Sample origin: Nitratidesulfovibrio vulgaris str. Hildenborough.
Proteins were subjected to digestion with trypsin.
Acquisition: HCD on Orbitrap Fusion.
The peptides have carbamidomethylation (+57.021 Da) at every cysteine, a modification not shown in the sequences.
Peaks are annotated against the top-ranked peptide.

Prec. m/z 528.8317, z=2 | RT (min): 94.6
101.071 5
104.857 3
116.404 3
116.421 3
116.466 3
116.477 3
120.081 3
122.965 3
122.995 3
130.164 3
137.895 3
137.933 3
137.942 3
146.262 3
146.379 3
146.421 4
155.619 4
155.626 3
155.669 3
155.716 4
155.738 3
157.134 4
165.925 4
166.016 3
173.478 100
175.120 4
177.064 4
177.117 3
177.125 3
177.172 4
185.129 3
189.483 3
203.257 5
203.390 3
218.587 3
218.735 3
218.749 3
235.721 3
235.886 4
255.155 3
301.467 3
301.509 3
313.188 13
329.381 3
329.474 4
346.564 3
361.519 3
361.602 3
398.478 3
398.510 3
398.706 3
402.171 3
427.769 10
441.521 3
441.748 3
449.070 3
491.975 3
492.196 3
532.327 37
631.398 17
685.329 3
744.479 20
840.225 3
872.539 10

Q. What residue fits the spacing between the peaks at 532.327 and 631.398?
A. Here the gap is 99.071, a match for valine (V) with its residue mass of 99.068.

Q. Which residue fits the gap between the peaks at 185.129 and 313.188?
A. The residue matching the gap of 128.059 is glutamine (Q), residue mass 128.059.

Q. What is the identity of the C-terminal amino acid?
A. R, that is, arginine.

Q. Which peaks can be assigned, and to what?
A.
101.071 Imm-Q
120.081 Imm-F
157.134 a2
175.120 y1
185.129 b2
313.188 b3
532.327 y4
631.398 y5
744.479 y6
872.539 y7

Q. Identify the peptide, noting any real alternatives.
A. LAQLVPLFR
Probability correct: 99%

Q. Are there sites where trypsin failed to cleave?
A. No site was missed.